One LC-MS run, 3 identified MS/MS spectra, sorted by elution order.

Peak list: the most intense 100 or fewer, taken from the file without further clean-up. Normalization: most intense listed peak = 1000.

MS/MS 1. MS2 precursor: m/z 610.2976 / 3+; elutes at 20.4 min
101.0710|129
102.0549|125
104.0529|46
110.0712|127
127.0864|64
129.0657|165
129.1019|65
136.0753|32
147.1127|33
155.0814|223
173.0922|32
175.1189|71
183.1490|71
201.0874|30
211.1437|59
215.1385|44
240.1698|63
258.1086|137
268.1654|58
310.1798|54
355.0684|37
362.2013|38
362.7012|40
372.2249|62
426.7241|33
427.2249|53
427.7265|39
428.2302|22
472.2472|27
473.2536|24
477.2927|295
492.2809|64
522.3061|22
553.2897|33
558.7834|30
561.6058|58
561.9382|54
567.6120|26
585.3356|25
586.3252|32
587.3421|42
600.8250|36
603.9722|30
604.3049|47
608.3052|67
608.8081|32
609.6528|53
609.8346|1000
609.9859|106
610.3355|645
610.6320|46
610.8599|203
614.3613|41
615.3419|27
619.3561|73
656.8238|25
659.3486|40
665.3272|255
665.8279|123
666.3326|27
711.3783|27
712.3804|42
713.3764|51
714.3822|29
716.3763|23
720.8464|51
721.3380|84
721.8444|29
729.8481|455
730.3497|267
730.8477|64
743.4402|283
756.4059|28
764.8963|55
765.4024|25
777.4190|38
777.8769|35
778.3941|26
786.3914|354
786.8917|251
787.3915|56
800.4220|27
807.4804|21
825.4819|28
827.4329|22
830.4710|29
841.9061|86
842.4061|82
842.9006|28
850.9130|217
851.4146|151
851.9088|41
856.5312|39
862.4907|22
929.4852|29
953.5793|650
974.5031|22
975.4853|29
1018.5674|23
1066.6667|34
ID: GAELENCEARHPFLSR
How sure: firm, 99%
Precursor mass error: +1.3 ppm | Organism: Akkermansia muciniphila
Explained peaks: a2 (101.0710), imm(E) (102.0549), imm(H) (110.0712), b2 (129.0657), y1 (175.1189), b3 (258.1086), y5^2 (310.1798), y8^2 (492.2809), y4 (522.3061), y14^3 (567.6120), y10^2 (608.3052), y10^2 iso1 (608.8081), y5 (619.3561), y11^2 (665.3272), y11^2 iso1 (665.8279), y11^2 iso2 (666.3326), y12-H2O^2 (720.8464), y12-NH3^2 (721.3380), y12-NH3^2 iso1 (721.8444), y12^2 (729.8481), y12^2 iso1 (730.3497), y12^2 iso2 (730.8477), y13-NH3^2 (777.8769), y13^2 (786.3914), y13^2 iso1 (786.8917), y13^2 iso2 (787.3915), y14-H2O^2 (841.9061), y14-H2O^2 iso1 (842.4061), y14-H2O^2 iso2 (842.9006), y14^2 (850.9130), y14^2 iso1 (851.4146), y14^2 iso2 (851.9088)

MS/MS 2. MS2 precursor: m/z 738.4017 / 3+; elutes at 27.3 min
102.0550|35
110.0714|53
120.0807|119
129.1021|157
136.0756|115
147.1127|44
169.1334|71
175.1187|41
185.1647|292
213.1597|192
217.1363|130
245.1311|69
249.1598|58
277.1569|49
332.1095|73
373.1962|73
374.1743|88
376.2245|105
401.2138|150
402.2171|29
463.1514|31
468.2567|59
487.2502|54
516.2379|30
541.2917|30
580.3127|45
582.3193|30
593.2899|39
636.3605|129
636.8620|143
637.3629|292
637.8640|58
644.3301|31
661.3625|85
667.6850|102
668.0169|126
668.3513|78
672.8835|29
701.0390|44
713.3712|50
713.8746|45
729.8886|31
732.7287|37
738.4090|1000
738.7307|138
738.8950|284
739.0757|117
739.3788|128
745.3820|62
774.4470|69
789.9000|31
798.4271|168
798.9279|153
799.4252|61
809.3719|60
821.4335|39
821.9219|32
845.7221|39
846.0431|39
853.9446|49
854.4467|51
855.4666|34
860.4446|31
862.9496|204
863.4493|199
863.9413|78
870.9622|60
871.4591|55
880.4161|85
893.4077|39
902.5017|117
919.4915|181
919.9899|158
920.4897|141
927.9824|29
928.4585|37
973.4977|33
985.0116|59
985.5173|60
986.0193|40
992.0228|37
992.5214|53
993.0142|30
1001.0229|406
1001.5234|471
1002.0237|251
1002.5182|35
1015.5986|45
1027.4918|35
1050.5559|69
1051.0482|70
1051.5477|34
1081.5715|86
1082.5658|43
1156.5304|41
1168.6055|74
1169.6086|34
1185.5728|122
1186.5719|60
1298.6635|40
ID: LVYLEGIEKSPEFKSMSKK
How sure: firm, 99%
Precursor mass error: +0.9 ppm | Organism: Akkermansia muciniphila
Explained peaks: imm(E) (102.0550), imm(F) (120.0807), y1-H2O (129.1021), imm(Y) (136.0756), y1 (147.1127), a2 (185.1647), b2 (213.1597), internal PEF (374.1743), b3 (376.2245), y9^2 (541.2917), y5 (580.3127), y17^3 (667.6850), y17^3 iso1 (668.0169), y17^3 iso2 (668.3513), y12^2 (713.3712), y12^2 iso1 (713.8746), prec-NH3^3 (732.7287), y14^2 (798.4271), y14^2 iso1 (798.9279), y14^2 iso2 (799.4252), y15-H2O^2 (853.9446), y15-H2O^2 iso1 (854.4467), y15^2 (862.9496), y15^2 iso1 (863.4493), y16^2 (919.4915), y16^2 iso1 (919.9899), y16^2 iso2 (920.4897), y17-H2O^2 (992.0228), y17-H2O^2 iso1 (992.5214), y17-H2O^2 iso2 (993.0142), y17^2 (1001.0229), y17^2 iso1 (1001.5234), y17^2 iso2 (1002.0237), y17^2 iso3 (1002.5182), y18^2 (1050.5559), y18^2 iso1 (1051.0482), y18^2 iso2 (1051.5477), y9 (1081.5715), y9 iso1 (1082.5658), y10 (1168.6055), y10 iso1 (1169.6086)
Likely interfering peptide: SEDMIQISGTVAAR [z=2] - y1 (175.1187), b3 (332.1095), b4 (463.1514), y7 (661.3625), y8 (774.4470), y9 (902.5017)

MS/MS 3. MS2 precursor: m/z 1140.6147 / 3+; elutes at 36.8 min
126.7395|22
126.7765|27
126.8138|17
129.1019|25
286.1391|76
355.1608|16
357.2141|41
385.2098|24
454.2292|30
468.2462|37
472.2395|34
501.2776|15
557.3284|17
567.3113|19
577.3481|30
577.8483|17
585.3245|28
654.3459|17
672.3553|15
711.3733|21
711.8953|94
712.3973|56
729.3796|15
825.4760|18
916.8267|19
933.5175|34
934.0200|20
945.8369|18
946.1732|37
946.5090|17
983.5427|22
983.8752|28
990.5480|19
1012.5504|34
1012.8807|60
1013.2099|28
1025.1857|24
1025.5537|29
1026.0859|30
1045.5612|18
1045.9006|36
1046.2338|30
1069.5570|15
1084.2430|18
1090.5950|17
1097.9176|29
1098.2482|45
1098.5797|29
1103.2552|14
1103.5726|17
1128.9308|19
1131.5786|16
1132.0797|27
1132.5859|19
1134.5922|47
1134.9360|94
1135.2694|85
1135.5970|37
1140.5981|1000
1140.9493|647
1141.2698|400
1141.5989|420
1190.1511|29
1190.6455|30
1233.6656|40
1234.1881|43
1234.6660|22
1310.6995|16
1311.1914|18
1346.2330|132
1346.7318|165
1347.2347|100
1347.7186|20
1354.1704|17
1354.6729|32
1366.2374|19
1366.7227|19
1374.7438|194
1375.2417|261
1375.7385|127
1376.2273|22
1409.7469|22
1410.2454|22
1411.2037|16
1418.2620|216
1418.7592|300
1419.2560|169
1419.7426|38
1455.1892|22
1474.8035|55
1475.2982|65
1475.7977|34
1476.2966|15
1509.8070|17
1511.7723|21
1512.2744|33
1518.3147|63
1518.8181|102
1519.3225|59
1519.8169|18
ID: LGDVSLSGPQSVTEALSEKVPGDRITAVFYRK
How sure: firm, 98%
Precursor mass error: +3.7 ppm | Organism: Akkermansia muciniphila
Explained peaks: y1-H2O (129.1019), b3 (286.1391), a4 (357.2141), b4 (385.2098), b5-H2O (454.2292), b5 (472.2395), a6 (557.3284), b6-H2O (567.3113), y9^2 (577.3481), y9^2 iso1 (577.8483), b6 (585.3245), b7-H2O (654.3459), b7 (672.3553), b8-H2O (711.3733), y12^2 (711.8953), y12^2 iso1 (712.3973), b8 (729.3796), y14^2 (825.4760), y16^2 (933.5175), y16^2 iso1 (934.0200), y29^3 (1045.5612), y29^3 iso1 (1045.9006), y29^3 iso2 (1046.2338), prec-H2O^3 (1134.5922), prec-H2O^3 iso1 (1134.9360), prec-H2O^3 iso2 (1135.2694), prec-H2O^3 iso3 (1135.5970), y21^2 (1190.1511), y21^2 iso1 (1190.6455), y22^2 (1233.6656), b26-NH3^2 (1310.6995), b26-NH3^2 iso1 (1311.1914), y24^2 (1346.2330), y24^2 iso1 (1346.7318), y24^2 iso2 (1347.2347), y25-NH3^2 (1366.2374), y25^2 (1374.7438), y25^2 iso1 (1375.2417), y25^2 iso2 (1375.7385), y26-NH3^2 (1409.7469), y26-NH3^2 iso1 (1410.2454), y26^2 (1418.2620), y26^2 iso1 (1418.7592), y26^2 iso2 (1419.2560), y27^2 (1474.8035), y27^2 iso1 (1475.2982), y27^2 iso2 (1475.7977), y27^2 iso3 (1476.2966), y28-NH3^2 (1509.8070), y28^2 (1518.3147), y28^2 iso1 (1518.8181), y28^2 iso2 (1519.3225), y28^2 iso3 (1519.8169)

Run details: Organism: Akkermansia muciniphila ATCC BAA-835. The sample: strain: MucT (ATCC BAA-835); material: cells; medium: basal medium; treatment: vehicle control; time: 12 h. The proteins were cleaved with trypsin. Mass spectrometer: Orbitrap Exploris 480. Fragmentation method: HCD.